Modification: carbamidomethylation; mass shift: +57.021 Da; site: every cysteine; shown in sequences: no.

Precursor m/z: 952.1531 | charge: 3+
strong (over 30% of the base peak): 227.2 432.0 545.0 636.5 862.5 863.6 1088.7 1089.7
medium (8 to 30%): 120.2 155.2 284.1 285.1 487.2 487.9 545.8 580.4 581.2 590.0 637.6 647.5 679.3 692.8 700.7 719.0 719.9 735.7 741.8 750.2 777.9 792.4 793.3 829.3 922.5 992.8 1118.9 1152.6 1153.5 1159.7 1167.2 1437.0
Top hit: LSTGFIKEEFPEGFIAPEPEGPVAHR [tentative]
Observed mass: 2853.437 Da
Marked peaks: imm(F) = 120.2 | b3-H2O = 284.1 | y8++ = 432.0 | y10++ = 545.0 | y11++ = 580.4 | y6 = 636.5 | y6 M+1 = 637.6 | y8 = 862.5 | y8 M+1 = 863.6 | y10 = 1088.7 | y10 M+1 = 1089.7 | y20++ = 1118.9 | b10 = 1152.6 | y11 = 1159.7

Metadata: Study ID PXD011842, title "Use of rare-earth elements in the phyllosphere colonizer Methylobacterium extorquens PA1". Species of origin: Methylorubrum extorquens PA1. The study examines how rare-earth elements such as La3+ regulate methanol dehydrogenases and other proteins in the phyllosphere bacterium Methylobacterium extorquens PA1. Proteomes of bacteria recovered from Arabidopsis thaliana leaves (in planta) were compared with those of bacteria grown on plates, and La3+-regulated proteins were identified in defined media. Recorded for this sample: strain: PA1; material: bacterial cells. Cleaved with trypsin. Acquisition details: instrument Orbitrap Fusion, fragmentation HCD. Fragment tolerance: 0.5 m/z.